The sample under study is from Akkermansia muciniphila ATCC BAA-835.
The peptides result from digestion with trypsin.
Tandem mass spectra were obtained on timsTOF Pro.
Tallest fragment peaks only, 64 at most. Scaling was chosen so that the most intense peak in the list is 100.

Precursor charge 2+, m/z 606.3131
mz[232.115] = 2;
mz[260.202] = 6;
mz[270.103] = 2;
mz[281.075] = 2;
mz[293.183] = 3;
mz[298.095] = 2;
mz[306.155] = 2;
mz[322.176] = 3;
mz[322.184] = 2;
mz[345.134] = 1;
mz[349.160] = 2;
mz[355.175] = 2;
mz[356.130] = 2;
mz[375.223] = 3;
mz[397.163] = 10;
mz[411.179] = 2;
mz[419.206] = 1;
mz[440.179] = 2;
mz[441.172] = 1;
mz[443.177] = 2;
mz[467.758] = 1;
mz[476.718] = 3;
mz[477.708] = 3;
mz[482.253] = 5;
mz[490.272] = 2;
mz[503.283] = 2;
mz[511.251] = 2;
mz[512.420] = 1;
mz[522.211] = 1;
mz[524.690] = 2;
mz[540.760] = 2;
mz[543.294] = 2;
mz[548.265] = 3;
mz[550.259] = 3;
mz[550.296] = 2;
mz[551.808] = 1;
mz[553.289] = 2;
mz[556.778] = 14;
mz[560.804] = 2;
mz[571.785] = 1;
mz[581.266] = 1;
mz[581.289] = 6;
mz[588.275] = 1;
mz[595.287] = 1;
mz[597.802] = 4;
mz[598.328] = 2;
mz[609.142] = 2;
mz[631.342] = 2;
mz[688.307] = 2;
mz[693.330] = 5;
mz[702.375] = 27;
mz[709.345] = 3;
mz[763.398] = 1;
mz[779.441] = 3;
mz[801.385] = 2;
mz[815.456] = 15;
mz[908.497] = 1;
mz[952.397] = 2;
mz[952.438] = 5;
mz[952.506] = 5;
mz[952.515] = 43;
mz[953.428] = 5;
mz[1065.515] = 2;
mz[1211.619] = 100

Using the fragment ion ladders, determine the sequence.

The precursor sits at m/z 606.3131 with charge 2+, so the neutral mass is 1210.612 Da.

From a start of water plus a proton (19.018), the y ions read from the C-terminal end:
y2 260.202: +241.184 = tentatively K + L/I, order unknown
y3 375.223: +115.021 = D
y4 503.283: +128.060 = Q
y5 631.342: +128.059 = Q
y6 702.375: +71.033 = A
y7 815.456: +113.081 = L/I
y8 952.515: +137.059 = H
Final y -> MH+: 259.10 = tentatively C(+57.02) + V, or M + Q, order unknown

b ions in order from the N-terminus, measured from a proton (1.007):
b? 397.163: +396.156 = a gap of unknown composition
b? 581.289: +184.126 = tentatively A + L/I, order unknown
b? 709.345: +128.056 = Q
b? 952.438: +243.093 = tentatively D + Q, or E + N, or G + W, order unknown
b? 1065.515: +113.077 = L/I
Last b -> MH+ - H2O (whole peptide): 128.09 = K

So far the sequence reads {259.10}HLAQQDLK, with masses in place of the unread parts. Read L as L or I.

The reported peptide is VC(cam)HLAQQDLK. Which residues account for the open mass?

259.10 = VC(cam) (calculated 259.099)
The peptide's calculated mass is 1210.613 Da.

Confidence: very high
Explained peaks: 232.115 = a2, 260.202 = y2, 270.103 = C(cam)H-CO internal, 298.095 = C(cam)H internal, 355.175 = b6^2+, 375.223 = y3, 397.163 = b3, 411.179 = C(cam)HL internal, 419.206 = b7^2+, 467.758 = y8-H2O^2+, 476.718 = b8^2+, 503.283 = y4, 548.265 = y9-NH3^2+, 553.289 = a5, 556.778 = y9^2+, 581.289 = b5, 597.802 = prec-NH3^2+, 631.342 = y5, 702.375 = y6, 709.345 = b6, 815.456 = y7, 952.438 = b8, 952.515 = y8, 1065.515 = b9, 1211.619 = prec